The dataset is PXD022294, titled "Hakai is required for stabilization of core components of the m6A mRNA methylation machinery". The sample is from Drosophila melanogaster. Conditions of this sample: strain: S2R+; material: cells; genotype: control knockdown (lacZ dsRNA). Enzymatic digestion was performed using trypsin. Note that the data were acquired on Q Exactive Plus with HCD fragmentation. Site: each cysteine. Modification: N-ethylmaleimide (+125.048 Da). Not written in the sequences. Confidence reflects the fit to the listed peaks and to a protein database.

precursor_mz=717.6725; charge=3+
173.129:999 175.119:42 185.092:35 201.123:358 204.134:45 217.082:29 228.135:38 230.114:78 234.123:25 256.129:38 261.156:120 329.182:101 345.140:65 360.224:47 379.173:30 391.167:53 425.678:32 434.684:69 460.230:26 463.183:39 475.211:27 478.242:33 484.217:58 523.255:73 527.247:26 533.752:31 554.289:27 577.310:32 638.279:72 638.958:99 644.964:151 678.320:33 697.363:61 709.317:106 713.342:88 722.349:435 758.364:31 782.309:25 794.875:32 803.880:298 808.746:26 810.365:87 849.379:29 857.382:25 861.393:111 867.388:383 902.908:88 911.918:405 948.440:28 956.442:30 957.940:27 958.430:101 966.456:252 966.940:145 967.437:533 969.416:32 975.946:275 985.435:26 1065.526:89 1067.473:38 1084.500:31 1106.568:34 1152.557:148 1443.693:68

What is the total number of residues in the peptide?
21 residues long.

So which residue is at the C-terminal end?
Lysine, symbol K.

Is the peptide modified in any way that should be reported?
The answer is yes: dioxidation on M17.

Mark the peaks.
204.13 (y2 +GK) | 261.16 (y3 +G) | 360.22 (y4 +V) | 523.26 (y5 +M(diox)) | 638.28 (y6 +D) | 709.32 (y7 +A) | 810.37 (y8 +T) | 867.39 (y9 +G) | 966.46 (y10 +V) | 1065.53 (y11 +V) | 1152.56 (y12 +S) | 1443.69 (y15 +PGH) | 722.35 (y15++) | 803.88 (y16++ +Y) | 861.39 (y17++ +D) | 911.92 (y18++ +T) | 975.95 (y19++ +Q) | 201.12 (b2 +TV) | 329.18 (b3 +Q) | 849.38 (y9-H2O) | 948.44 (y10-H2O) | 794.88 (y16-H2O++) | 902.91 (y18-H2O++) | 966.94 (y19-H2O++) | 967.44 (y19-NH3++) | 527.25 (b5-H2O) | 713.34 (b14-NH3++) | 173.13 (a2) | 217.08 (int TD) | 228.14 (int VQ) | 230.11 (int QT) | 345.14 (int QTD) | 379.17 (int PGHS) | 478.24 (int PGHSV) | 577.31 (int PGHSVV)

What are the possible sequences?
* TVQTDYPGHSVVGTADM(diox)VGGK (very likely)

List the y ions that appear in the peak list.
y2, y3, y4, y5, y6, y7, y8, y9, y10, y11, y12, y15, y16, y17, y18 and y19.

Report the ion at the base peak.
Identity of m/z 173.129: a2 - the first 2 residues (TV), charge 1+, minus CO.

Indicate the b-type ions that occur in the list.
b2 and b3.

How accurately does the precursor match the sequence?
The mass error is +0.3 ppm, as the calculated m/z is 717.6723.